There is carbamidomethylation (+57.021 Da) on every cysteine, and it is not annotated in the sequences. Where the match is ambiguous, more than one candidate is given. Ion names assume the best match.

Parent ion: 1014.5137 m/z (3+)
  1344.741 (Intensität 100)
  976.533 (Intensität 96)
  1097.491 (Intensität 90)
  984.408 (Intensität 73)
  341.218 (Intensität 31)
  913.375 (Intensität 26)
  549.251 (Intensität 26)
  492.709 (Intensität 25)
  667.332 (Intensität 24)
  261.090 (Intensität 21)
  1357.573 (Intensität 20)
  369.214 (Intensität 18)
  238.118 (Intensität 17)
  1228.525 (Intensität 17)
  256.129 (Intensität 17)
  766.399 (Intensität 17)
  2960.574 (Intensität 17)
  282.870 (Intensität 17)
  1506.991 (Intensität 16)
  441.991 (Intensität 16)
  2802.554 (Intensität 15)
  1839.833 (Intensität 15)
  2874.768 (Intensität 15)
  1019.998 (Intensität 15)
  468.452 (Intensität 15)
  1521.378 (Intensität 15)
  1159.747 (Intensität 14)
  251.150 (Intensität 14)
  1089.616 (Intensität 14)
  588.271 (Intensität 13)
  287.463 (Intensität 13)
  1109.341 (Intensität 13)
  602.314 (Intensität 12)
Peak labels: 667.332 is y5 | 766.399 is y6 +V | 976.533 is y8 +PI | 1089.616 is y9 +I | 1344.741 is y12 +PTG | 251.150 is b2 +HL | 913.375 is b8 | 984.408 is b9 +A | 492.709 is b9^2+ | 1097.491 is b10 +I | 549.251 is b10^2+ | 1228.525 is b11 +M | 1357.573 is b12 +E | 238.118 is internal-PTG-H2O | 256.129 is internal-PTG | 261.090 is internal-ME | 341.218 is internal-LNL | 369.214 is internal-LPTG | 602.314 is internal-PIVYE
Possible identities:
1. HLEGMSEEAIMELNLPTGIPIVYELDK (confidence 90%)
PTMs: none; Chemical formula: C135H217N31O44S2; Calculated monoisotopic mass: 3040.5137 Da; Error: +1.8 ppm; Share of listed intensity explained: 76%; Bonds covered: 11 of 26; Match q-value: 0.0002; Species: Sparus aurata; Order not shown by the fragments: H1-L2, E3-E8, L13-L15, P16-G18, P20-I21, Y23-K27

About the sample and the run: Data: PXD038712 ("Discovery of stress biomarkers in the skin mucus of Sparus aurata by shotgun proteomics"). Organism: Sparus aurata. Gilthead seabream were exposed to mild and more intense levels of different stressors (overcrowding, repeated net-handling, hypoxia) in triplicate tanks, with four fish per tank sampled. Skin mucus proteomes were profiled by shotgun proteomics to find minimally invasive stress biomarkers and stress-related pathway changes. Sample conditions: material: skin mucus; treatment: hypoxia. The proteins underwent trypsin digestion. Acquired on Q Exactive.